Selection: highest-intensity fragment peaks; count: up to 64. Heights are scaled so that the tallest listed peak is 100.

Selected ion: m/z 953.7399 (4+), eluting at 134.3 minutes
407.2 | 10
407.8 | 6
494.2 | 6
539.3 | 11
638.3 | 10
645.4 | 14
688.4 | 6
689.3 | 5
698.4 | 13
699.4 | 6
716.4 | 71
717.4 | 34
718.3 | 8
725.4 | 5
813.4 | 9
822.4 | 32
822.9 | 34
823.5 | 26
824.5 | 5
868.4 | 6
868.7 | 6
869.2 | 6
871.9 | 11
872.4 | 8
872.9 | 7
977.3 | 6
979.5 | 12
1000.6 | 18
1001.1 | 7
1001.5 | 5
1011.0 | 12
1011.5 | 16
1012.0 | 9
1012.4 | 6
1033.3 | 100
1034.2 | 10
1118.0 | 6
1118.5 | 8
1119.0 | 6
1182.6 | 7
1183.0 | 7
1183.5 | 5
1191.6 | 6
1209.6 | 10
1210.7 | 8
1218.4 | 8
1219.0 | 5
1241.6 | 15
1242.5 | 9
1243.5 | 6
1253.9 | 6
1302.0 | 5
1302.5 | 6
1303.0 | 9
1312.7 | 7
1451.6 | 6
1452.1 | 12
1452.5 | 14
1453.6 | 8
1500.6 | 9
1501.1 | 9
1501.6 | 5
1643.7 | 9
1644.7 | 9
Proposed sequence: HPLILAAPPHDSPAAEDVYDVPPPAPDLYDVPPGLR
P(correct): 90%
Lower-ranked matches: n/a
Modified residues: none | Intensity explained: 48% | Bonds covered: 8 of 35 | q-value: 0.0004 | Species: Mus musculus | Observed mass: 3810.930 Da
Peaks accounted for:
m/z 407.2: b8++
m/z 539.3: y5
m/z 638.3: y6
m/z 645.4: b6
m/z 688.4: a7
m/z 698.4: b7-H2O
m/z 699.4: b7-H2O isotope
m/z 716.4: b7
m/z 717.4: b7 isotope
m/z 813.4: b8
m/z 1000.6: y28+++
m/z 1011.5: y9-H2O
m/z 1033.3: y29+++
m/z 1241.6: y11
m/z 1242.5: y11 isotope
m/z 1312.7: y12
m/z 1452.1: y27++
m/z 1500.6: y28++

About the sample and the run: The sample was sourced from Mus musculus. The protease used was trypsin. The measurements used Orbitrap Fusion Lumos as the mass spectrometer and HCD for fragmentation. Fragment m/z values are accurate only to about 0.5.